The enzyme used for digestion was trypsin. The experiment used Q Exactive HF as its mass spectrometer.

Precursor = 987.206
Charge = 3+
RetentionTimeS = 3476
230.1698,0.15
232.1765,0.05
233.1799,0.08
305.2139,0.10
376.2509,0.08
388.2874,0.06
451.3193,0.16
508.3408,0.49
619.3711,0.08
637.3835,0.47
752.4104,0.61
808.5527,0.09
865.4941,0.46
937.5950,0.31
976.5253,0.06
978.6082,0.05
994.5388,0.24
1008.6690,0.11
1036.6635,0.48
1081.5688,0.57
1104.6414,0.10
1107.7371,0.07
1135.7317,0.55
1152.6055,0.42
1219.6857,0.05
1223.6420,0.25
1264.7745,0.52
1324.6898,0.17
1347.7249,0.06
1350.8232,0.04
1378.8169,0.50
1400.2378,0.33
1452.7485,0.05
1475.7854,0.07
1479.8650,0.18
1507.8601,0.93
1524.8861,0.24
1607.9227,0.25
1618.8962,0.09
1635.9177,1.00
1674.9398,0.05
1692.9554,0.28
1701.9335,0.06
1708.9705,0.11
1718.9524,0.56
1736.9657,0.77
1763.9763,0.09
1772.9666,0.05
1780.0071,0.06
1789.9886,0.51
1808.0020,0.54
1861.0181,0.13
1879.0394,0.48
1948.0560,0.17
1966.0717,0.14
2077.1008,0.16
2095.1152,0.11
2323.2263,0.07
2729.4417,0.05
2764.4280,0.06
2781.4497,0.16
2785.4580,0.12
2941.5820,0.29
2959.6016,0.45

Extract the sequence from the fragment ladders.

Taking the precursor at m/z 987.206 with its charge of 3+, we get a neutral mass of 2958.596 Da.

Series: y; read from: C-terminus; start: water plus a proton (19.018):
y1 451.3193: +432.3015 = K(+304.21)
y2 508.3408: +57.0215 = G
y3 637.3835: +129.0427 = E
y4 752.4104: +115.0269 = D
y5 865.4941: +113.0837 = L/I
y6 994.5388: +129.0447 = E
y7 1081.5688: +87.0300 = S
y8 1152.6055: +71.0367 = A
y9 1223.6420: +71.0365 = A
y10 1324.6898: +101.0478 = T
y11 1452.7485: +128.0587 = Q
Subtracting the last y ion from MH+: 1506.85 = residues left unassigned

b series | from N-terminus | start H+ (1.007):
b1 376.2509: +375.2436 = A with the terminal +304.21
b2 808.5527: +432.3018 = K(+304.21)
b3 937.5950: +129.0423 = E
b4 1036.6635: +99.0685 = V
b5 1135.7317: +99.0682 = V
b6 1264.7745: +129.0428 = E
b7 1378.8169: +114.0424 = N
b8 1507.8601: +129.0432 = E
b9 1635.9177: +128.0576 = Q
b10 1736.9657: +101.0480 = T
b11 1808.0020: +71.0363 = A
b12 1879.0394: +71.0374 = A
b13 1966.0717: +87.0323 = S
b14 2095.1152: +129.0435 = E
b16 2323.2263: +228.1111 = tentatively D + L/I, or E + V, or M + P, order unknown
Taking water and the last b ion from MH+ leaves 618.37 = tentatively K(+304.21) + W, order unknown

The matched peptide is [TMTpro]-AK[TMTpro]EVVENEQTAASELDEGK[TMTpro], calculated mass 2958.597 Da. These steps cannot tell L from I.

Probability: 99%
Annotation: 305.2139 = whole tag | 376.2509 = b1 | 451.3193 = y1 | 508.3408 = y2 | 619.3711 = y3-H2O | 637.3835 = y3 | 752.4104 = y4 | 808.5527 = b2 | 865.4941 = y5 | 937.5950 = b3 | 976.5253 = y6-H2O | 994.5388 = y6 | 1008.6690 = a4 | 1036.6635 = b4 | 1081.5688 = y7 | 1107.7371 = a5 | 1135.7317 = b5 | 1152.6055 = y8 | 1223.6420 = y9 | 1264.7745 = b6 | 1324.6898 = y10 | 1350.8232 = a7 | 1378.8169 = b7 | 1452.7485 = y11 | 1479.8650 = a8 | 1507.8601 = b8 | 1607.9227 = a9 | 1618.8962 = b9-NH3 | 1635.9177 = b9 | 1708.9705 = a10 | 1718.9524 = b10-H2O | 1736.9657 = b10 | 1780.0071 = a11 | 1789.9886 = b11-H2O | 1808.0020 = b11 | 1861.0181 = b12-H2O | 1879.0394 = b12 | 1948.0560 = b13-H2O | 1966.0717 = b13 | 2077.1008 = b14-H2O | 2095.1152 = b14 | 2323.2263 = b16 | 2959.6016 = p